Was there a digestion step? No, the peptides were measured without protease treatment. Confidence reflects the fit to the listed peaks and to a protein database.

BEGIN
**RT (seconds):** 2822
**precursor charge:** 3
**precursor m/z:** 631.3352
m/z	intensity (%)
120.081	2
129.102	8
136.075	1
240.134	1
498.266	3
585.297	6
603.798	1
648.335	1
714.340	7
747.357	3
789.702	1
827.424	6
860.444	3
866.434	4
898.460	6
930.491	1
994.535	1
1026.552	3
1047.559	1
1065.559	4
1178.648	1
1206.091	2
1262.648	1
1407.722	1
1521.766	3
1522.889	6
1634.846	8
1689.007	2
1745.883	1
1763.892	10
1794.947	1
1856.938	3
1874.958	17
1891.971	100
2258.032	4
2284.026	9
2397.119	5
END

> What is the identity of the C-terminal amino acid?
Residue: proline (P).

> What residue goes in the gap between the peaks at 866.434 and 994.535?
A gap of 128.101 fits lysine (K), residue mass 128.095.

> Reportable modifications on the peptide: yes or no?
No, none to report.

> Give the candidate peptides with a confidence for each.
KELNYFAKALESPERP
Certainty: 99%

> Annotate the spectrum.
y15 = 1763.89; y14 = 1634.85; y6 = 714.34; y8 = 898.46; y5 = 585.30; y7 = 827.42; b7 = 866.43; y13 = 1521.77; y4 = 498.27; y9 = 1026.55; imm(F) = 120.08; y12 = 1407.72; y15-H2O = 1745.88; b9-H2O = 1047.56; b2-H2O = 240.13; b10 = 1178.65; b8 = 994.54; imm(Y) = 136.08; b5 = 648.34

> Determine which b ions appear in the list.
b5, b7, b8 and b10.

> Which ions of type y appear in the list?
y4, y5, y6, y7, y8, y9, y12, y13, y14 and y15.